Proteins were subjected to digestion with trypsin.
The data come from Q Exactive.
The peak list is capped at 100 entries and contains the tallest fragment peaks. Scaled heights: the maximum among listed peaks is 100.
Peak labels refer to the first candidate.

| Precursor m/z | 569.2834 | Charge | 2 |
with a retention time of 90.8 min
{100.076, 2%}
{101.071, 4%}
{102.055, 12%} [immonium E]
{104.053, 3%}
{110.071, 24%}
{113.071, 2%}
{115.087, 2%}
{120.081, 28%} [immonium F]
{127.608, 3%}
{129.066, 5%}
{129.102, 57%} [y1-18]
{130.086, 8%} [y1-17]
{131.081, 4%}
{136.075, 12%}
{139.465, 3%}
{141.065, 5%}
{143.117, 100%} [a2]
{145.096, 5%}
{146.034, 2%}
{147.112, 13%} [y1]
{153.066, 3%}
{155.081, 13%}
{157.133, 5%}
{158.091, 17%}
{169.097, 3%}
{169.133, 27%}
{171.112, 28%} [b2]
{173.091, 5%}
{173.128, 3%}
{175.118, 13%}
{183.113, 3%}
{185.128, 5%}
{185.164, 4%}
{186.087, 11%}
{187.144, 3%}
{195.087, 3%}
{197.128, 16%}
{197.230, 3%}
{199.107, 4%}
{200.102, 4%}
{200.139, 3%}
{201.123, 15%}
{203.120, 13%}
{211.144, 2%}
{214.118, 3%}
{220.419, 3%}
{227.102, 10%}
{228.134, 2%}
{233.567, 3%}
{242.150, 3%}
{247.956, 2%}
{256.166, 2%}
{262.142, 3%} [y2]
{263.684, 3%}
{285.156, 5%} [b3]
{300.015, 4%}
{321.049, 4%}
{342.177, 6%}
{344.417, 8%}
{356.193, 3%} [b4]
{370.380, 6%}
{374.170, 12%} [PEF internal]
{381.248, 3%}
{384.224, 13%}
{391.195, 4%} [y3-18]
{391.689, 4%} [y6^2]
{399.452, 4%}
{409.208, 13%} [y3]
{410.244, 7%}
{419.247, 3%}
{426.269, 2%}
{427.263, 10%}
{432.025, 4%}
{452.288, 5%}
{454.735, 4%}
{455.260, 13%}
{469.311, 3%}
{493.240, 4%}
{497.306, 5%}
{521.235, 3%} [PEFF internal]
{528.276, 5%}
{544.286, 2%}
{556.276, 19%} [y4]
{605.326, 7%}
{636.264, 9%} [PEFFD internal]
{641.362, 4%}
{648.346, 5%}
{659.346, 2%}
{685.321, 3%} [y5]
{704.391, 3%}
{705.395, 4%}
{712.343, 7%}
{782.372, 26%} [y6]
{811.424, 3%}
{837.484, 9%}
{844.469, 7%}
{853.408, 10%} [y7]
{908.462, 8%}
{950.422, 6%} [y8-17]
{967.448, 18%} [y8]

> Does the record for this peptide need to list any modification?
No modification to report.

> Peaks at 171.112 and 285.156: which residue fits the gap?
The interval measures 114.044 and matches asparagine (N), residue mass 114.043.

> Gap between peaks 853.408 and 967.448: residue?
The residue matching the gap of 114.040 is asparagine (N), residue mass 114.043.

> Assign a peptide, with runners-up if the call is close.
  GINAPEFFDK, probability 99%